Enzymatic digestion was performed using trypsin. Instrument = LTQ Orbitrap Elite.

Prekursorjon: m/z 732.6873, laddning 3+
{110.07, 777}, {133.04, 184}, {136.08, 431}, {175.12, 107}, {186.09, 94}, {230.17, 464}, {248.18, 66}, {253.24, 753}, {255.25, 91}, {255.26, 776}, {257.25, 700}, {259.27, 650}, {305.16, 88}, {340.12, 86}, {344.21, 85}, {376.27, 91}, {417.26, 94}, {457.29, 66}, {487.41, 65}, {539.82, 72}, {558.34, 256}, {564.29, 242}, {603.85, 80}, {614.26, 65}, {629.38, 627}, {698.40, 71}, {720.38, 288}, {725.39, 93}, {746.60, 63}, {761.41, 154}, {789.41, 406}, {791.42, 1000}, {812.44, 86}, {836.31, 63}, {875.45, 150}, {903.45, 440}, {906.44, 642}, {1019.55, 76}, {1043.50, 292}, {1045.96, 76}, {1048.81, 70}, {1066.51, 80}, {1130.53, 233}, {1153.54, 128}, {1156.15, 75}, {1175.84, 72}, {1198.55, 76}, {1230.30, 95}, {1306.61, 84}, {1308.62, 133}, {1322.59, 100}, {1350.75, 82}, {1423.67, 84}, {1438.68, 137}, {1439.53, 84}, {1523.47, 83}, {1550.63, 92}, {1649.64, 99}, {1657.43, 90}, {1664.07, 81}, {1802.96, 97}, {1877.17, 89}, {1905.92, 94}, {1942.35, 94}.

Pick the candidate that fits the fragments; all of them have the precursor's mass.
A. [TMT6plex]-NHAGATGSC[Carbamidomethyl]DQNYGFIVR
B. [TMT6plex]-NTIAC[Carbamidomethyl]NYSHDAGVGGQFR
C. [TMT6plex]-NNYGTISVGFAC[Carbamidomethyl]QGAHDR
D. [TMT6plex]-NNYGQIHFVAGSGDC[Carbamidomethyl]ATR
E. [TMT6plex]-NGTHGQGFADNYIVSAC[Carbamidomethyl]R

Select B ([TMT6plex]-NTIAC[Carbamidomethyl]NYSHDAGVGGQFR). Series b and y, matched ions: 2 for A, 14 for B, 2 for C, 2 for D and 2 for E.

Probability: 99%
Interpreted peaks: 175.12: y1+, 564.29: y5+, 720.38: y7+, 791.42: y8+, 906.44: y9+, 1043.50: y10+, 1130.53: y11+, 344.21: b1+, 558.34: b3+, 629.38: b4+, 789.41: b5+, 903.45: b6+, 1066.51: b7+, 1153.54: b8+, 305.16: y2-NH3+, 1550.63: y14-NH3+, 417.26: a2+, 761.41: a5+, 875.45: a6+, 186.09: int(GQ), 340.12: int(SHD), 110.07: imm. H, 133.04: imm. C(cam), 136.08: imm. Y, 230.17: intact tag